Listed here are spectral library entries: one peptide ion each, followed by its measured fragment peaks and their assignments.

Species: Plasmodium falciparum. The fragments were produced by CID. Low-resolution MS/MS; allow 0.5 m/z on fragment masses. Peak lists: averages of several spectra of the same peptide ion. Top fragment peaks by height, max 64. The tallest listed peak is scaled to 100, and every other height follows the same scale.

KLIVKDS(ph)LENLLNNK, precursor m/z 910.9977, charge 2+
454.37	8	b4
582.44	6	b5
583.43	4	?
766.63	4	b7-H3PO4
780.81	9	b13^2+
844.38	19	y7
853.37	100	?
854.16	40	?
894.24	18	?
940.57	1	y8-NH3
958.68	2	?
1008.56	7	b9-H3PO4
1055.55	3	?
1122.63	4	b10-H3PO4
1142.65	6	?
1239.49	5	y10
1348.76	5	b12-H3PO4
1368.68	6	y12-H3PO4
ID confidence: near certain

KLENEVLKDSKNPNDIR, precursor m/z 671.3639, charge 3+
288.24	28	y2
289.25	3	?
472.47	4	y8^2+
585.03	4	?
593.88	4	y10^2+
597.49	3	?
600.10	3	?
604.92	3	?
606.37	9	?
607.42	3	?
613.45	22	b16^3+
614.35	19	y5 or b5
615.32	6	?
617.64	5	?
618.50	4	?
622.26	28	?
622.87	8	?
626.44	6	?
628.89	4	?
632.08	11	?
632.92	4	?
633.53	8	?
634.25	9	?
635.98	5	?
637.29	7	?
638.32	42	?
639.14	25	?
640.07	3	?
641.95	9	?
643.10	24	b11^2+
691.12	11	b12-H2O^2+ or y12-H2O^2+
698.15	4	?
700.06	12	y12^2+ or b12^2+
701.21	3	?
715.65	5	?
724.52	4	?
726.31	6	?
727.20	4	?
728.46	16	y6
729.42	6	y6 isotope
742.66	3	?
748.81	6	?
754.04	4	?
755.09	4	?
777.18	4	?
785.03	4	?
790.59	3	?
812.40	5	?
820.01	4	?
821.38	7	?
822.13	6	?
826.70	4	?
845.79	5	?
854.62	30	?
855.64	4	?
863.23	100	b15^2+
864.03	19	?
877.62	5	?
886.20	15	y15^2+
887.01	4	?
899.65	3	?
942.79	25	y16^2+
943.59	7	?
1069.69	6	b9
ID confidence: near certain